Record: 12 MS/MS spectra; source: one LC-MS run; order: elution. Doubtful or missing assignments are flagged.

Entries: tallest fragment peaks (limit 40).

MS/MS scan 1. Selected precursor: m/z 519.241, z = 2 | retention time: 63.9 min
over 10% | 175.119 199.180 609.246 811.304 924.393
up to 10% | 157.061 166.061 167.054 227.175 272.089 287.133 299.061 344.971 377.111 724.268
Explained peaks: 175.119 = y(1), 609.246 = y(4), 724.268 = y(5), 811.304 = y(6), 924.393 = y(7), 227.175 = b(2), 199.180 = a(2)
Match: IISDC[Carbamidomethyl]ME[Methyl]R
Conf.: 0.80
Other possibilities: IISD[Methyl]C[Carbamidomethyl]MER - 0.05

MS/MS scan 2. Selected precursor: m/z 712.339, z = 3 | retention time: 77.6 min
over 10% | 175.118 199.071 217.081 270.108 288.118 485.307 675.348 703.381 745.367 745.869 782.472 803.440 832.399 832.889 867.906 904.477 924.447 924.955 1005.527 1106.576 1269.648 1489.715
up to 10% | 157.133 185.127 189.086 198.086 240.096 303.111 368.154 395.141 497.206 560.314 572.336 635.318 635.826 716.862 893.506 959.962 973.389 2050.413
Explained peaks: 175.118 = y(1), 560.314 = y(4), 675.348 = y(5), 803.440 = y(6), 904.477 = y(7), 1005.527 = y(8), 1106.576 = y(9), 1269.648 = y(10), 635.318 = y(10)^2+, 716.862 = y(11)^2+, 1489.715 = y(12), 745.367 = y(12)^2+
Match: ETAIAC[Carbamidomethyl]GYYTTTKDQ[Deamidated]QKR
Conf.: 0.50
Other possibilities: ETAIAC[Carbamidomethyl]GYYTTTKDQQ[Deamidated]KR - 0.45

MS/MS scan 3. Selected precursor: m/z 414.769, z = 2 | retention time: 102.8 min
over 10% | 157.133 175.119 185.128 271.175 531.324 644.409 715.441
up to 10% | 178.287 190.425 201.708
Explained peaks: 175.119 = y(1), 531.324 = y(5), 644.409 = y(6), 715.441 = y(7), 185.128 = b(2), 271.175 = y(2)-NH3, 157.133 = a(2)
Match: LAITAAIR
Conf.: 0.85
Theoretical neutral mass: 827.5229 Da; Backbone bonds with an ion: 4 of 7

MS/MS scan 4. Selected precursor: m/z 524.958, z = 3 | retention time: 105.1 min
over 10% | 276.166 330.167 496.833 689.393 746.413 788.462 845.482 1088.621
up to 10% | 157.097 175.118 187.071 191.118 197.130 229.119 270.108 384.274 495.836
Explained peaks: 175.118 = y(1), 276.166 = y(2), 689.393 = y(5), 746.413 = y(6), 845.482 = y(7), 157.097 = b(2), 187.071 = int GE, 229.119 = int VE, 330.167 = int ETV
Match: VGETVELVGIK[Carbamidomethyl]DTR
Conf.: 0.20
Other possibilities: [Carbamidomethyl]-VGETVELVGIKDTR - 0.10

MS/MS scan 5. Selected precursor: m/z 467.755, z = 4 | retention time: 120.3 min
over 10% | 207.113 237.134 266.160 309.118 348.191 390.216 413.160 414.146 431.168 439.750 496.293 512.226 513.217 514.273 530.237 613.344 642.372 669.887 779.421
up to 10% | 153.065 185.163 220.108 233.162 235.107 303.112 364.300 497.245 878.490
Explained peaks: 514.273 = y(4), 642.372 = y(5), 779.421 = y(6), 390.216 = y(6)^2+, 878.490 = y(7), 439.750 = y(7)^2+, 496.293 = y(8)^2+, 613.344 = y(10)^2+, 669.887 = y(11)^2+, 303.112 = b(2), 431.168 = b(3), 530.237 = b(4), 497.245 = y(4)-NH3, 413.160 = b(3)-H2O, 414.146 = b(3)-NH3, 512.226 = b(4)-H2O, 513.217 = b(4)-NH3, 207.113 = int SF-CO, 235.107 = int SF, 237.134 = int VH, 266.160 = int HK, 348.191 = int LSF
Match: QC[Propionamide]QVLSFIVHKPNQR
Conf.: 0.75

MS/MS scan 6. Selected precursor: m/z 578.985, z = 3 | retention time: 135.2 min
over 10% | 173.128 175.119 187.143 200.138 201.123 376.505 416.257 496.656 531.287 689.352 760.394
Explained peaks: no ion series assigned
Match: no confident match

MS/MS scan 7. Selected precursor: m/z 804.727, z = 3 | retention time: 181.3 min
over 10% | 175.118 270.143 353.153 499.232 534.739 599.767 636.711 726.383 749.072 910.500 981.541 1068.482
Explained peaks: 726.383 = y(6), 910.500 = y(8), 981.541 = y(9), 353.153 = b(4), 499.232 = b(11)^2+, 1068.482 = b(12), 534.739 = b(12)^2+
Match: ASGHPGGFASQAEAYAALVM[Oxidation]LGYK
Conf.: 0.90
Theoretical neutral mass: 2411.1580 Da; Backbone bonds with an ion: 6 of 23

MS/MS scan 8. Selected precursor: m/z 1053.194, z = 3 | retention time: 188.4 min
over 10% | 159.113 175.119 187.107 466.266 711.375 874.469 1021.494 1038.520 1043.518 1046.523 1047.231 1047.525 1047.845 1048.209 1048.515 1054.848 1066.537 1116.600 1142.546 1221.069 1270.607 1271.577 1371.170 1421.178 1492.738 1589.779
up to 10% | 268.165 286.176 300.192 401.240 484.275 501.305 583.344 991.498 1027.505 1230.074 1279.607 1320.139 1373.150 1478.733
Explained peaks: 175.119 = y(1), 874.469 = y(8), 1116.600 = y(10), 187.107 = b(2), 300.192 = b(3), 1021.494 = b(21)^2+, 1142.546 = b(23)^2+, 1421.178 = y(28)-NH3^2+, 159.113 = a(2), 1047.525 = parent-NH3^3+, 401.240 = int VLST
Match: SVLSTTVASADLAGRFPSGSDLESVQGSLQR and a sodium ion in place of a proton (+21.982 Da), position not fixed by the fragments
Conf.: 0.40

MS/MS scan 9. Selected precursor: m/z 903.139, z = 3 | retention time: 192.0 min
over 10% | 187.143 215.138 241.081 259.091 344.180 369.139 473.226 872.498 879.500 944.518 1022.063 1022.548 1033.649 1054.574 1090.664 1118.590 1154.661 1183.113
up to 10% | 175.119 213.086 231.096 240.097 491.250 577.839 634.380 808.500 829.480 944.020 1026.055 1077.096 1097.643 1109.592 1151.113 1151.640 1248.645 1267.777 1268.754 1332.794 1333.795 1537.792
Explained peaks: 175.119 = y(1), 872.498 = y(8), 1097.643 = y(10), 1154.661 = y(11), 577.839 = y(11)^2+, 634.380 = y(12)^2+, 879.500 = y(16)^2+, 944.020 = y(17)^2+, 215.138 = b(2), 344.180 = b(3), 473.226 = b(4), 808.500 = y(8)-CH4SO, 1033.649 = y(10)-CH4SO, 1090.664 = y(11)-CH4SO, 1332.794 = y(13)-CH4SO, 1109.592 = y(20)-NH3^2+, 187.143 = a(2), 213.086 = int Q[Deamidated]T-H2O, 231.096 = int Q[Deamidated]T, 241.081 = int EE-H2O, 259.091 = int EE, 491.250 = int Q[Deamidated]TFL, 1333.795 = y(13)-CH4SO iso1
Match: TLEEQGYQ[Deamidated]TFLEIGPKPILLGM[Oxidation]GR
Conf.: 0.85
Other possibilities: TLEEQ[Deamidated]GYQTFLEIGPKPILLGM[Oxidation]GR - 0.05
Theoretical neutral mass: 2706.3939 Da; Backbone bonds with an ion: 10 of 23

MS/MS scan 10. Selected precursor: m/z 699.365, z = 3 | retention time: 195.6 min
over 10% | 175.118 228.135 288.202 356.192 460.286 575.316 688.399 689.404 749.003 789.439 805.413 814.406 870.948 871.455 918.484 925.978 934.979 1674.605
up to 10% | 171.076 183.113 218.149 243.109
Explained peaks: 175.118 = y(1), 460.286 = y(4), 575.316 = y(5), 688.399 = y(6), 789.439 = y(7), 918.484 = y(8), 814.406 = y(15)^2+, 870.948 = y(16)^2+, 934.979 = y(17)^2+, 228.135 = b(2), 356.192 = b(3), 805.413 = y(15)-H2O^2+, 925.978 = y(17)-H2O^2+, 243.109 = int NQ, 871.455 = y(16)^2+ iso1
Match: LNQIGSLSETLETIDLATR + a sodium ion in place of a proton (+21.982 Da) (site open)
Conf.: 0.90

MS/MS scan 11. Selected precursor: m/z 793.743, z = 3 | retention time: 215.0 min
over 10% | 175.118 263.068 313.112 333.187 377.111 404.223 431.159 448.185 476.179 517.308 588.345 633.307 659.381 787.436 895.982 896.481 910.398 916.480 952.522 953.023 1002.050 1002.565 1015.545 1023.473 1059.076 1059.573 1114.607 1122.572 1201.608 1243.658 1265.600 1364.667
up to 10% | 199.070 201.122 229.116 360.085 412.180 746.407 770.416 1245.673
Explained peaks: 175.118 = y(1), 333.187 = y(3), 404.223 = y(4), 517.308 = y(5), 588.345 = y(6), 659.381 = y(7), 787.436 = y(8), 916.480 = y(9), 1015.545 = y(10), 1114.607 = y(11), 1243.658 = y(12), 895.982 = y(17)^2+, 952.522 = y(18)^2+, 1002.050 = y(19)^2+, 1059.076 = y(20)^2+, 263.068 = b(2), 377.111 = b(3), 476.179 = b(4), 910.398 = b(8), 1023.473 = b(9), 1265.600 = b(11), 1364.667 = b(12), 770.416 = y(8)-NH3, 199.070 = b(2)-CH4SO, 313.112 = b(3)-CH4SO, 360.085 = b(3)-NH3, 412.180 = b(4)-CH4SO, 1201.608 = b(11)-CH4SO, 448.185 = a(4), 201.122 = int EV-CO, 229.116 = int EV, 896.481 = y(17)^2+ iso1, 953.023 = y(18)^2+ iso1, 1059.573 = y(20)^2+ iso1
Match: M[Oxidation]DNVIGLEIIEVVEQAAIASAR, carrying a sodium ion in place of a proton (+21.982 Da) at an undetermined site
Conf.: 0.90

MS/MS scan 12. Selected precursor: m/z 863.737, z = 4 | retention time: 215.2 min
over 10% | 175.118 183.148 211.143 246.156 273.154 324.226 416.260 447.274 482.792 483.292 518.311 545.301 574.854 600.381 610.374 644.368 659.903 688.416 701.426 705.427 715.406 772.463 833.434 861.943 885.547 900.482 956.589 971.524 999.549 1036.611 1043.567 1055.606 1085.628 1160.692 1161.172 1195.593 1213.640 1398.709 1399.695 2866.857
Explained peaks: 175.118 = y(1), 246.156 = y(2), 416.260 = y(4), 545.301 = y(5), 273.154 = y(5)^2+, 644.368 = y(6), 715.406 = y(7), 900.482 = y(9), 971.524 = y(10), 1398.709 = y(15), 833.434 = y(18)^2+, 861.943 = y(19)^2+, 211.143 = b(2), 324.226 = b(3), 705.427 = b(8)-H2O, 183.148 = a(2)
Match: PLIAAASVVAAALAVGLGAIGPGIGQGNAAGQAVEGIAR
Conf.: 0.90
Theoretical neutral mass: 3450.9311 Da; Backbone bonds with an ion: 13 of 38

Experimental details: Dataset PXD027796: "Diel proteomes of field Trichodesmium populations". The sample: organism: Trichodesmium; material: colonies of mixed morphology; setting: open ocean surface, subtropical Atlantic; extract: SDS protein extract, tryptic digest. Digested with trypsin. Source instrument: Q Exactive HF.